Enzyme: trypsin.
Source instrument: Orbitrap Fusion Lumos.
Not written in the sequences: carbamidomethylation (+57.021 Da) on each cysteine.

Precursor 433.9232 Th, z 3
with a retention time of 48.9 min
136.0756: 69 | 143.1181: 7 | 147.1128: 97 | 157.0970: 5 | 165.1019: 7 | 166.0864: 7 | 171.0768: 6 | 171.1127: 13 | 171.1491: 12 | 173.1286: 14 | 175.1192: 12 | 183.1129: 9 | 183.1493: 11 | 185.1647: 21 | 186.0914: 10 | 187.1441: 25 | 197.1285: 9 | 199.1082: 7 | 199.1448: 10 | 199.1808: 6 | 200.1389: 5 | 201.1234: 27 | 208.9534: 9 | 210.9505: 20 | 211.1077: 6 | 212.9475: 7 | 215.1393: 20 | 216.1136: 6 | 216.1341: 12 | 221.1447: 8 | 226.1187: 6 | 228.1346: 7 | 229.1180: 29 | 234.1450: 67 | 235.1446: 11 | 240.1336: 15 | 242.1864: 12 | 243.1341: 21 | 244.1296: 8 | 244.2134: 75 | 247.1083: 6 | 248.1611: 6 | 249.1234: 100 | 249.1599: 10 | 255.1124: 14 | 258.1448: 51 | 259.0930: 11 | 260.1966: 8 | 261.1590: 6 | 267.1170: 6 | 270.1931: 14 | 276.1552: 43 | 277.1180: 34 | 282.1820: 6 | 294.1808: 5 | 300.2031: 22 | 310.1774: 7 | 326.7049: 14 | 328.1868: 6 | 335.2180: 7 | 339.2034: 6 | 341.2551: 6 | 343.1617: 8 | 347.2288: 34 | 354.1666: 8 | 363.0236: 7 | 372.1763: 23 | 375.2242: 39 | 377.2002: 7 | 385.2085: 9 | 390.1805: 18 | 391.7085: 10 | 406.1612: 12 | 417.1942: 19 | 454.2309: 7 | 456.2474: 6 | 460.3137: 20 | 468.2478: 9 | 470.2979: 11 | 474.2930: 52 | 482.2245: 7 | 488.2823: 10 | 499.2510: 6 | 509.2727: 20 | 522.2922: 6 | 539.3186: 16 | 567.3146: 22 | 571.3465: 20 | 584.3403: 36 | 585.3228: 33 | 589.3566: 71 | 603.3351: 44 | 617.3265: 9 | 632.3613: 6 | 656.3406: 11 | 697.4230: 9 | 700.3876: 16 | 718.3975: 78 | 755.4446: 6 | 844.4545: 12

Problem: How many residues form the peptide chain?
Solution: A total of 11 residues.

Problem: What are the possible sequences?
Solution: LKVENIEVVEK
Assignment confidence: high, 99%

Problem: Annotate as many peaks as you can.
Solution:
147.1128 y1
474.2930 y4
258.1448 y2-H2O
603.3351 y5
276.1552 y2
375.2242 y3
584.3403 b5
585.3228 y5-H2O
567.3146 b5-NH3
242.1864 b2
470.2979 b4
697.4230 b6
343.1617 internal VEN
310.1774 internal EVV-H2O
328.1868 internal EVV
456.2474 internal VENI
341.2551 b3